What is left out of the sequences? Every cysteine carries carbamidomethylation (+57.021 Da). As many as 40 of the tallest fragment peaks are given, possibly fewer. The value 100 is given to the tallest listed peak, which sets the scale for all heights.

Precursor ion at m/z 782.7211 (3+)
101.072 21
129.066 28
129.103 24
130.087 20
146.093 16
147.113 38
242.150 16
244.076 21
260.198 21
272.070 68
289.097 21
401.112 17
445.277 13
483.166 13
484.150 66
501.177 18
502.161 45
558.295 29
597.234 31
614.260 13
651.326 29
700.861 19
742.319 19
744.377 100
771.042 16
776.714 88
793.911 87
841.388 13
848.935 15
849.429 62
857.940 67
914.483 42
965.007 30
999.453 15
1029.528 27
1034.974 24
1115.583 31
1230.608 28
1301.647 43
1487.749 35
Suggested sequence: QCQ(deam)TLQVSVADAEQRGENALK (confident, 99%)
Modified residues: deamidation on Q3; Explained intensity: 86%; Bond coverage: 13 of 20; Protein: Keratin, type II cytoskeletal 4 (KRT4, P19013); Protein's organism: Homo sapiens; Neutral mass: 2345.141 Da; Order taken from the database: Q1-C2, A12-E17, N18-A19
Annotation:
y1 +K: 147.113
y2 +L: 260.198
y4 +NA: 445.277
y10: 1115.583
y10²⁺: 558.295
y11 +D: 1230.608
y12 +A: 1301.647
y12²⁺: 651.326
y13²⁺ +V: 700.861
y14 +S: 1487.749
y14²⁺: 744.377
y15²⁺ +V: 793.911
y16²⁺ +Q: 857.940
y17²⁺ +L: 914.483
y18²⁺ +T: 965.007
y19²⁺ +Q(deam): 1029.528
b2 +QC: 289.097
y1-H2O: 129.103
y1-NH3: 130.087
y16-H2O²⁺: 848.935
y16-NH3²⁺: 849.429
b2-NH3: 272.070
b3-NH3: 401.112
b4-H2O: 501.177
b4-NH3: 502.161
b5-H2O: 614.260
b6-H2O: 742.319
b7-H2O: 841.388
b18-H2O²⁺: 999.453
b19-H2O²⁺: 1034.974
a1: 101.072
precursor-H2O³⁺: 776.714
int(LQ): 242.150

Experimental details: In terms of species, the sample is from Homo sapiens. Experimental condition: material: stimulated saliva; extract: LysC and trypsin digest; method: nano-LC C18 reversed phase, Q Exactive HF, top12 DDA HCD. Proteins were proteolysed with trypsin. Tandem mass spectra were obtained by HCD.